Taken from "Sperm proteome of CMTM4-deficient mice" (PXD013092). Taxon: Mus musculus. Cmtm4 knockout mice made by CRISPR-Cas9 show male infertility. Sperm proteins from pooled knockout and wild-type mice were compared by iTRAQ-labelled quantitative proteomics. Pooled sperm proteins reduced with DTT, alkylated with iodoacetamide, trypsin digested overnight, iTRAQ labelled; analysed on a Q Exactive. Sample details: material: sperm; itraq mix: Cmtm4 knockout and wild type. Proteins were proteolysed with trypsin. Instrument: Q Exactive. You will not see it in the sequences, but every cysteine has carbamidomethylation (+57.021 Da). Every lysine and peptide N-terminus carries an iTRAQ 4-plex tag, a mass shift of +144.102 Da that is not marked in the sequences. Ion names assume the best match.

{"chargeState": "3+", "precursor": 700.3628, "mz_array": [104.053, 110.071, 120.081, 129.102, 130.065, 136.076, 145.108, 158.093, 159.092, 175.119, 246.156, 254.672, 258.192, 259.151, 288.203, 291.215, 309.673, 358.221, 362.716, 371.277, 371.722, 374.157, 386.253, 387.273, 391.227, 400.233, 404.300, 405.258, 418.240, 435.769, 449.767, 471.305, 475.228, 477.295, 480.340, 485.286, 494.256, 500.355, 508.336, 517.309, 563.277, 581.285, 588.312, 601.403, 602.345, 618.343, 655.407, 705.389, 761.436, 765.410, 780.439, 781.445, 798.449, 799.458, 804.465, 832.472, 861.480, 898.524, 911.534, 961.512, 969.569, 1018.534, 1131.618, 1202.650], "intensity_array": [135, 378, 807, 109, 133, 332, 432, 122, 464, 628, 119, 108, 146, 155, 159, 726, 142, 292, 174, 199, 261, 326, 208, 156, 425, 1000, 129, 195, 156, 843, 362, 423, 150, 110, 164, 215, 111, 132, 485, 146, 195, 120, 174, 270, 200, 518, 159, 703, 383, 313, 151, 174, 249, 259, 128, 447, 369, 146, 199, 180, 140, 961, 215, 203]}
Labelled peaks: y1 (175.119); y2 (246.156); y4 (418.240); y5 (517.309); y7 (705.389); y8 (804.465); y9 (861.480); b1 (259.151); b2 (358.221); b3 (471.305); b4 (618.343); b5 (765.410); y1-NH3 (158.093); y4-H2O (400.233); imm. M (104.053); imm. F (120.081); tag ion (145.108)
Possible sequences:
1. NVIM(ox)FLGDGMGVSTVTAAR (confident, 99%)
Modified residues: oxidation on M4 | Cleavages seen: 12 of 18